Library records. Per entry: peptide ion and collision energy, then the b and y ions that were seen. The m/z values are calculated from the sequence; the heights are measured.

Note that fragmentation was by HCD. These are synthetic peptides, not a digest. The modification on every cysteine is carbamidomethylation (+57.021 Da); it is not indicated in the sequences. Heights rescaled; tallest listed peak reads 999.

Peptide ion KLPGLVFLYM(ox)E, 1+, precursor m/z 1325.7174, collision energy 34
mz: 242.19 int: 103 annotation: b2, mz: 295.10 int: 551 annotation: y2, mz: 339.24 int: 999 annotation: b3, mz: 458.16 int: 482 annotation: y3, mz: 509.34 int: 172 annotation: b5,
mz: 571.24 int: 103 annotation: y4, mz: 608.41 int: 431 annotation: b6, mz: 718.31 int: 155 annotation: y5, mz: 755.48 int: 344 annotation: b7, mz: 868.57 int: 396 annotation: b8,
mz: 1031.63 int: 121 annotation: b9, mz: 1084.54 int: 207 annotation: y9

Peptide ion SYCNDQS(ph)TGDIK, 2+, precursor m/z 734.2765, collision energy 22
mz: 147.11 int: 130 annotation: y1, mz: 251.10 int: 160 annotation: b2, mz: 260.20 int: 210 annotation: y2, mz: 375.22 int: 50 annotation: y3, mz: 411.13 int: 150 annotation: b3,
mz: 432.25 int: 100 annotation: y4, mz: 525.18 int: 40 annotation: b4, mz: 533.29 int: 80 annotation: y5, mz: 609.23 int: 999 annotation: y10^2+, mz: 640.20 int: 80 annotation: b5,
mz: 690.76 int: 50 annotation: y11^2+, mz: 700.29 int: 190 annotation: y6, mz: 768.26 int: 70 annotation: b6, mz: 828.35 int: 80 annotation: y7, mz: 943.38 int: 130 annotation: y8,
mz: 1057.42 int: 340 annotation: y9, mz: 1208.36 int: 110 annotation: b10, mz: 1217.45 int: 260 annotation: y10, mz: 1321.44 int: 60 annotation: b11

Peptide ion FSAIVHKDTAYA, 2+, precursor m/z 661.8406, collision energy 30
mz: 235.11 int: 170 annotation: b2, mz: 253.12 int: 999 annotation: y2, mz: 306.14 int: 689 annotation: b3, mz: 324.16 int: 30 annotation: y3, mz: 403.20 int: 40 annotation: y7^2+,
mz: 419.23 int: 210 annotation: b4, mz: 452.73 int: 150 annotation: y8^2+, mz: 500.27 int: 150 annotation: b9^2+, mz: 509.27 int: 80 annotation: y9^2+, mz: 518.30 int: 90 annotation: b5,
mz: 535.79 int: 250 annotation: b10^2+, mz: 617.32 int: 360 annotation: b11^2+, mz: 655.36 int: 200 annotation: b6, mz: 668.33 int: 330 annotation: y6, mz: 783.45 int: 70 annotation: b7,
mz: 805.38 int: 779 annotation: y7, mz: 898.48 int: 90 annotation: b8, mz: 904.45 int: 589 annotation: y8, mz: 999.53 int: 220 annotation: b9, mz: 1017.54 int: 130 annotation: y9,
mz: 1070.56 int: 420 annotation: b10

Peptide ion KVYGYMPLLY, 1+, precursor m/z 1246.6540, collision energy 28
mz: 295.17 int: 40 annotation: y2, mz: 391.23 int: 30 annotation: b3, mz: 448.26 int: 20 annotation: b4, mz: 505.30 int: 260 annotation: y4, mz: 611.32 int: 170 annotation: b5,
mz: 636.34 int: 110 annotation: y5, mz: 742.36 int: 999 annotation: b6, mz: 839.41 int: 70 annotation: b7, mz: 952.50 int: 260 annotation: b8, mz: 1019.49 int: 40 annotation: y8,
mz: 1065.58 int: 589 annotation: b9

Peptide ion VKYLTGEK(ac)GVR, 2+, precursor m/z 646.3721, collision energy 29
mz: 175.12 int: 100 annotation: y1, mz: 228.17 int: 270 annotation: b2, mz: 331.21 int: 30 annotation: y3, mz: 391.23 int: 160 annotation: b3, mz: 501.31 int: 50 annotation: y4,
mz: 504.32 int: 40 annotation: b4, mz: 532.79 int: 10 annotation: y9^2+, mz: 596.84 int: 320 annotation: y10^2+, mz: 605.37 int: 30 annotation: b5, mz: 630.36 int: 30 annotation: y5,
mz: 662.39 int: 10 annotation: b6, mz: 687.38 int: 260 annotation: y6, mz: 788.43 int: 450 annotation: y7, mz: 791.43 int: 10 annotation: b7, mz: 901.51 int: 410 annotation: y8,
mz: 961.54 int: 10 annotation: b8, mz: 1064.57 int: 999 annotation: y9

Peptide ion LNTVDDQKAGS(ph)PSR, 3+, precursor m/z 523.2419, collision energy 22
mz: 175.12 int: 10 annotation: y1, mz: 228.13 int: 270 annotation: b2, mz: 329.18 int: 70 annotation: b3, mz: 359.20 int: 70 annotation: y3, mz: 391.68 int: 10 annotation: y7^2+,
mz: 428.25 int: 20 annotation: b4, mz: 455.71 int: 70 annotation: y8^2+, mz: 513.22 int: 80 annotation: y9^2+, mz: 570.74 int: 460 annotation: y10^2+, mz: 583.22 int: 30 annotation: y5,
mz: 620.27 int: 280 annotation: y11^2+, mz: 654.26 int: 40 annotation: y6, mz: 658.30 int: 10 annotation: b6, mz: 670.80 int: 999 annotation: y12^2+, mz: 727.82 int: 400 annotation: y13^2+

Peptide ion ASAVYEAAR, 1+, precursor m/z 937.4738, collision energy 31
mz: 175.12 int: 999 annotation: y1, mz: 230.11 int: 180 annotation: b3, mz: 246.16 int: 110 annotation: y2, mz: 317.19 int: 799 annotation: y3, mz: 329.18 int: 500 annotation: b4,
mz: 492.25 int: 250 annotation: b5, mz: 621.29 int: 310 annotation: b6, mz: 692.33 int: 300 annotation: b7

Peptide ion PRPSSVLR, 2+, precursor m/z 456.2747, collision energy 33
mz: 175.12 int: 999 annotation: y1, mz: 254.16 int: 38 annotation: b2, mz: 329.70 int: 90 annotation: y6^2+, mz: 474.30 int: 51 annotation: y4, mz: 525.28 int: 166 annotation: b5,
mz: 561.34 int: 102 annotation: y5, mz: 624.35 int: 487 annotation: b6, mz: 658.39 int: 563 annotation: y6, mz: 737.43 int: 384 annotation: b7